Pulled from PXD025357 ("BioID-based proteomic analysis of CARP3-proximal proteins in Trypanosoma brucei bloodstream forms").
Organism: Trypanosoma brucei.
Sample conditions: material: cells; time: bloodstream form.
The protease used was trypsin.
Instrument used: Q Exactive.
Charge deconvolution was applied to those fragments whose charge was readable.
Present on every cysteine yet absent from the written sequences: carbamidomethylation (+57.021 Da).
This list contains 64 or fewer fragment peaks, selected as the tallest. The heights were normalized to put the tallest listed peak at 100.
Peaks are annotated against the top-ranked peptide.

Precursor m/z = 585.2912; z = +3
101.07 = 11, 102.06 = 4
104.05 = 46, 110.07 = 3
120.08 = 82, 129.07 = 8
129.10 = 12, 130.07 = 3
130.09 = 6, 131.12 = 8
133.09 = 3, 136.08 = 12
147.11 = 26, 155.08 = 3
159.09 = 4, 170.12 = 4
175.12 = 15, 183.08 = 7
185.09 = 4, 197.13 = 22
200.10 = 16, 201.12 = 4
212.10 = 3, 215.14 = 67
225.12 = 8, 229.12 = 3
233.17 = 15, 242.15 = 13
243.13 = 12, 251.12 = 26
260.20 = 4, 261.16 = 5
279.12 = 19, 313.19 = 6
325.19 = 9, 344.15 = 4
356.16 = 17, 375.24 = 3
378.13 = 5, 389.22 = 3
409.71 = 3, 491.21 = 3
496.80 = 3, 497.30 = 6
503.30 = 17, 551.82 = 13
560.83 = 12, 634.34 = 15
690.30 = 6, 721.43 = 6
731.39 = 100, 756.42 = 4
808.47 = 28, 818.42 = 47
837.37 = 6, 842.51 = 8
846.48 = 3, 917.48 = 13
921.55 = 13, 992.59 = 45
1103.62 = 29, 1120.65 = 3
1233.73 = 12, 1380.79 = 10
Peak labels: 175.12 = y1+ +R; 375.24 = y3+ +TV; 503.30 = y4+ +Q; 634.34 = y5+ +M; 731.39 = y6+ +P; 818.42 = y7+ +S; 409.71 = y7++; 917.48 = y8+ +V; 200.10 = b2+ +AQ; 690.30 = b6+; 837.37 = b7+ +F; 183.08 = b2-NH3+; 185.09 = int. SP; 201.12 = int. TV; 229.12 = int. DL; 233.17 = int. LF-CO; 261.16 = int. LF; 344.15 = int. DDL; 378.13 = int. FDD; 491.21 = int. FDDL; 101.07 = Q immonium; 104.05 = M immonium; 120.08 = F immonium
Peptide call: AQFDDLFVSPMQTVR [99%]
Elemental formula: C78H120N20O24S | Matched intensity: 46% | Protein: Ubiquitin-like 1-activating enzyme E1A (Tb09.211.3610, Q38DE8) | Neutral mass: 1752.852 Da